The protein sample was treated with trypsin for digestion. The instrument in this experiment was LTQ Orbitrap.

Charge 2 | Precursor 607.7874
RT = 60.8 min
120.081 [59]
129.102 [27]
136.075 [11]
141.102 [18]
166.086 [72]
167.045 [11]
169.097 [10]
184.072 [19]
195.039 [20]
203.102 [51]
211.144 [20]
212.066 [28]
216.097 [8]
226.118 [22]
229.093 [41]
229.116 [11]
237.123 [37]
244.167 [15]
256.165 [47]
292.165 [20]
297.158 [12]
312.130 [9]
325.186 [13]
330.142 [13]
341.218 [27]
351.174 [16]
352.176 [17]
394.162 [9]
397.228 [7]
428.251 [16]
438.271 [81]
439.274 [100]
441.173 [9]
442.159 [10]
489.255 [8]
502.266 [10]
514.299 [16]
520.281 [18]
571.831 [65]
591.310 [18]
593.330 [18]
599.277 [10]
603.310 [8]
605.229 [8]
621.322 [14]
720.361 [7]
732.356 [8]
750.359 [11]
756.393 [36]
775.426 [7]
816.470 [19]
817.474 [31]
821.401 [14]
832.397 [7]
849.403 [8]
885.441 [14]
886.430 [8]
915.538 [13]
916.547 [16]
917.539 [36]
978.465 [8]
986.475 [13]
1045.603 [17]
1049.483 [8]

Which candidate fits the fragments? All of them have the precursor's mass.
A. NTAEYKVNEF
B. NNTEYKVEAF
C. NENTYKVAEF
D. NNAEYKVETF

NNTEYKVEAF, option B. b and y ions matched: 3 for A, 11 for B, 5 for C and 4 for D.

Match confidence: confident, 99%
Fragment ions: 166.09: y1, 237.12: y2, 593.33: y5, 756.39: y6, 885.44: y7, 986.48: y8, 229.09: b2, 330.14: b3, 849.40: b7, 978.47: b8, 1049.48: b9, 212.07: b2-17, 312.13: b3-18, 441.17: b4-18, 442.16: b4-17, 605.23: b5-17, 832.40: b7-17, 599.28: p-17(2+), 394.16: internal TEY, 428.25: internal KVEA, 120.08: imm. F, 136.08: imm. Y